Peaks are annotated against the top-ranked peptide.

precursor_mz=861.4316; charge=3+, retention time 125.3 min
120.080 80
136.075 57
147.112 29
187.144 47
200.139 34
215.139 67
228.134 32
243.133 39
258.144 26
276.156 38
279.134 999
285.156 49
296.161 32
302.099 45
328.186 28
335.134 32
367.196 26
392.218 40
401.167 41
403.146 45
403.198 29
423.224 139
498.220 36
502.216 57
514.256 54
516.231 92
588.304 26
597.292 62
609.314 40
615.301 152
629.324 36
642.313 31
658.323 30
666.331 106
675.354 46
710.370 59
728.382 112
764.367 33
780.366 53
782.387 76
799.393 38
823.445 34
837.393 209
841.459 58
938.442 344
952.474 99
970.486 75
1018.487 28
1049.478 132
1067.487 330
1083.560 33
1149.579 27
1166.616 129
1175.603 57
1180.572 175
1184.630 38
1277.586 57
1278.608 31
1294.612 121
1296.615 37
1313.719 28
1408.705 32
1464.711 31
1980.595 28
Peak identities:
147.112: y1
276.156: y2
423.224: y3
609.314: y4
666.331: y5
780.366: y6
837.393: y7
938.442: y8
1067.487: y9
1180.572: y10
1294.612: y11
1464.711: y13
215.139: b2
516.231: b5
615.301: b6
728.382: b7
841.459: b8
1175.603: b11
258.144: y2-H2O
1049.478: y9-H2O
1277.586: y11-NH3
498.220: b5-H2O
597.292: b6-H2O
710.370: b7-H2O
823.445: b8-H2O
187.144: a2
200.139: int(LN-CO)
228.134: int(LN)
243.133: int(LE)
285.156: int(NGL)
302.099: int(DAD)
328.186: int(DVI)
335.134: int(YNG)
401.167: int(DADV)
403.146: int(TDAD)
120.080: Imm-F
136.075: Imm-Y
Match: LTDADVILYNGLNLETGNGWFEK, high, 99%
Mods: none | Theoretical neutral mass: 2581.2700 Da | Precursor mass error: +1.1 ppm | Cleavages seen: 18 of 22 | Precursor neutral mass: 2581.273 Da | Residues whose order the peaks leave open: L1-T2, D3-D5, Y9-N10

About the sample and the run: Species: Staphylococcus aureus. Peptides were generated by digestion with trypsin. Source instrument: Orbitrap Fusion Lumos.